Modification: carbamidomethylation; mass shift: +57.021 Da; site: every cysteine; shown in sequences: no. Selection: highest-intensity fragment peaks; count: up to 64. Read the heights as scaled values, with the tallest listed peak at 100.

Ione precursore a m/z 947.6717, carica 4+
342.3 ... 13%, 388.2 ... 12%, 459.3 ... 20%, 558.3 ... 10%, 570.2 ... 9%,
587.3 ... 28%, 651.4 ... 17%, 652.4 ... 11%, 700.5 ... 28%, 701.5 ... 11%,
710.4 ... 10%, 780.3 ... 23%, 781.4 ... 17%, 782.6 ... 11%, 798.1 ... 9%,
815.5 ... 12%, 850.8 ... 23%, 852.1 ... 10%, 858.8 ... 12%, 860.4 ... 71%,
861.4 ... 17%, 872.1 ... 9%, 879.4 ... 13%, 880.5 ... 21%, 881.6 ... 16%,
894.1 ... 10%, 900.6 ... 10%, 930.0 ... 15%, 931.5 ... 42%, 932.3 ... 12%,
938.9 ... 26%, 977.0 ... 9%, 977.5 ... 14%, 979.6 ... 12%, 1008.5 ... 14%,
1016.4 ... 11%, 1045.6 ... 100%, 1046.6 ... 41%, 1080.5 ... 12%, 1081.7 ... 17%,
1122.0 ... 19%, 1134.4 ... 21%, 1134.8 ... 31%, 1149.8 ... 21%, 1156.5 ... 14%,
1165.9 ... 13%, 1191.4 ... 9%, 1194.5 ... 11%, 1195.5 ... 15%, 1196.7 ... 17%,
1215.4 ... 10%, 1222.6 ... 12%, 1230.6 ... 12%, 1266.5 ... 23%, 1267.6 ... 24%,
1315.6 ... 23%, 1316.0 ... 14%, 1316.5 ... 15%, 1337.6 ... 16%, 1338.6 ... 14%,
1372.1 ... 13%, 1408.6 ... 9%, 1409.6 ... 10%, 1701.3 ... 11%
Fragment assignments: y4 = 388.2, y5 = 459.3, y6 = 587.3, y7 = 700.5, y8 = 860.4, y9 = 931.5, y10 = 1045.6, y20^2 = 1016.4, y33^3 = 1149.8, b3 = 342.3, b7 = 815.5, b15^2 = 850.8, b16^2 = 879.4, b21^2 = 1122.0, b22^2 = 1165.9, b23^2 = 1222.6, b25^2 = 1315.6, b26^2 = 1372.1, b22-18^2 = 1156.5, y7+i = 701.5, y8+i = 861.4, y10+i = 1046.6
Best candidate: VELPSCESDTDAHCVGEGADLSNEGINACLQALGAK
Estimated confidence: secure
PTMs: only the fixed ones
Error: -5.1 ppm
Explained intensity: 48%
Bonds covered: 15 of 35
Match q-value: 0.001
Order not shown by the fragments: V1-L3, P4-E7, S8-V15, E17-L21, E24-G25, L33-K36

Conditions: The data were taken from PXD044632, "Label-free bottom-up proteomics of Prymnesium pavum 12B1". Origin (species): Prymnesium parvum. Experimental condition: strain: 12B1; material: lyophilized cell pellet; extract: tryptic peptides (urea/SDS lysate). For digestion, trypsin was used. Instrument: Orbitrap Fusion, CID. Fragments were measured at unit resolution, so match them within 0.5 m/z.